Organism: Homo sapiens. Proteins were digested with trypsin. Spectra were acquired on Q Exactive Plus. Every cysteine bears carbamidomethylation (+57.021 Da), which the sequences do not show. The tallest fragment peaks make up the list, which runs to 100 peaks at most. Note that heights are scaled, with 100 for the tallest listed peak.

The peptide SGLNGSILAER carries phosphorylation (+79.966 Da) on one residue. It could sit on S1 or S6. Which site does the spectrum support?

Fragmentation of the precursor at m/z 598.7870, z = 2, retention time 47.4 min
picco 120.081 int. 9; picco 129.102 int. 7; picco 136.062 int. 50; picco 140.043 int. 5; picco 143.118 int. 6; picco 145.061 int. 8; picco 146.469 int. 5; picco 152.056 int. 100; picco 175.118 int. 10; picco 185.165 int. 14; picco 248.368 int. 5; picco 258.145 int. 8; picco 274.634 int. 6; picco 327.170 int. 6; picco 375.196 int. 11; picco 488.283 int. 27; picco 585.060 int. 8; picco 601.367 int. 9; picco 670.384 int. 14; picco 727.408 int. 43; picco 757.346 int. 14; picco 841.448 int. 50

A fit to b2 at 145.061 and b3 at 258.145 is obtained with S6 and not with S1. The site is S6: SGLNGS[Phospho]ILAER.

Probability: 99%
Peak labels: {"y1": 175.118, "y3": 375.196, "y4": 488.283, "y5": 601.367, "b2": 145.061, "b3": 258.145, "y6-H3PO4": 670.384, "y7-H3PO4": 727.408, "y8-H3PO4": 841.448}